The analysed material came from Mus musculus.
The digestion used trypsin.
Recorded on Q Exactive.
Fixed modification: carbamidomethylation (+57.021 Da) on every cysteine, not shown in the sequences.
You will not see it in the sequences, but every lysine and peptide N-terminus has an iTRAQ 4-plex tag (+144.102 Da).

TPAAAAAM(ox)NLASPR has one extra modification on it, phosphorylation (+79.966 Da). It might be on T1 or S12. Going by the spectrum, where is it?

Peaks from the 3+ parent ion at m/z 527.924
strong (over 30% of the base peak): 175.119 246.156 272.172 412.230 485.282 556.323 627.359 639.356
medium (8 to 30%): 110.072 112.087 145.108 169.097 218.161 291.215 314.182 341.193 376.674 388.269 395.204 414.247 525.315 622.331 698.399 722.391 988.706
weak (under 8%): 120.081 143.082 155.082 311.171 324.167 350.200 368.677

Localization to S12 is in line with b4 at 485.282, b5 at 556.323 and b6 at 627.359; localization to T1 is not. The peptide is TPAAAAAM(ox)NLAS(ph)PR; the site is S12.

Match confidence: 99%
Peak annotations:
m/z 175.12: y1
m/z 272.17: y2
m/z 246.16: b1
m/z 414.25: b3
m/z 485.28: b4
m/z 556.32: b5
m/z 627.36: b6
m/z 698.40: b7
m/z 341.19: y3-H3PO4
m/z 412.23: y4-H3PO4
m/z 525.32: y5-H3PO4
m/z 639.36: y6-H3PO4
m/z 218.16: a1
m/z 143.08: int AA
m/z 169.10: int PA
m/z 311.17: int PAAA
m/z 112.09: R-NH3 immonium
m/z 145.11: cleaved tag